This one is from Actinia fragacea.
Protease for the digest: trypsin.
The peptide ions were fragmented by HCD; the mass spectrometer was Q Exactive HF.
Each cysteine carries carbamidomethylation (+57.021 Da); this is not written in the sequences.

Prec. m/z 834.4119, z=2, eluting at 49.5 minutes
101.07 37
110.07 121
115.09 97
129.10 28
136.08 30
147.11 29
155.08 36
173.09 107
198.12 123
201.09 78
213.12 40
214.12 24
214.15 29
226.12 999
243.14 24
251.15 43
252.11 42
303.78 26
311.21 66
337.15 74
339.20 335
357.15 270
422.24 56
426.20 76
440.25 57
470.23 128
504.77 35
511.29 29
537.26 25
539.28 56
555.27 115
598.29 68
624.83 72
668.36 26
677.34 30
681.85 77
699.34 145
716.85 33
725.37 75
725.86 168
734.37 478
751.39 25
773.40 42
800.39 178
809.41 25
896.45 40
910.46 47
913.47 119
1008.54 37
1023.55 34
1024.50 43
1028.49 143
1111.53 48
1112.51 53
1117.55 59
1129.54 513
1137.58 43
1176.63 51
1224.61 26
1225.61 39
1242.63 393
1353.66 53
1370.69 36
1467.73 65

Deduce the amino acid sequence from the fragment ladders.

The precursor ion (m/z 834.4119, charge 2+) has a neutral mass of 1666.809 Da.

y ladder, starting at 19.018 for water plus a proton, read from the C-terminus:
y? 357.15: +338.13 = a gap (residues unknown)
y? 470.23: +113.08 = L/I
y? 598.29: +128.06 = Q
y? 699.34: +101.05 = T
y? 800.39: +101.05 = T
y? 913.47: +113.08 = L/I
y? 1028.49: +115.02 = D
y? 1129.54: +101.05 = T
y? 1242.63: +113.09 = L/I
y? 1370.69: +128.06 = Q
y? 1467.73: +97.04 = P
Whole peptide (MH+) minus the last y ion: 200.09 = perhaps A + E (order unknown)

With a proton (1.007) as the starting point, the b ladder from the N-terminus reads:
b2 201.09: +200.08 = perhaps A + E (order unknown)
b4 426.20: +225.11 = perhaps P + Q (order unknown)
b5 539.28: +113.08 = L/I

Partial sequence: [gap 200.08]PQLTDLTTQL[gap 338.13]. Leu and Ile weigh the same, so both are written L.

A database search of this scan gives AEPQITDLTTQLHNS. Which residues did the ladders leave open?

200.08 = AE (calculated 200.080)
338.13 = HNS (calculated 338.134)
Total: 1666.816 Da calculated, 1666.809 Da from the precursor.

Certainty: high, 99%
Peak assignments: 101.07 immonium Q, 110.07 immonium H, 173.09 a2, 198.12 int(PQ-CO), 201.09 b2, 226.12 int(PQ), 251.15 int(LH), 252.11 int(HN), 339.20 int(PQI), 357.15 y3, 426.20 b4, 440.25 int(PQIT), 470.23 y4, 511.29 a5, 539.28 b5, 555.27 int(PQITD), 598.29 y5, 668.36 int(PQITDL), 699.34 y6, 725.37 y13-H2O++, 725.86 y13-NH3++, 734.37 y13++, 800.39 y7, 896.45 y8-NH3, 913.47 y8, 1028.49 y9, 1111.53 y10-H2O, 1112.51 y10-NH3, 1129.54 y10, 1224.61 y11-H2O, 1225.61 y11-NH3, 1242.63 y11, 1353.66 y12-NH3, 1370.69 y12, 1467.73 y13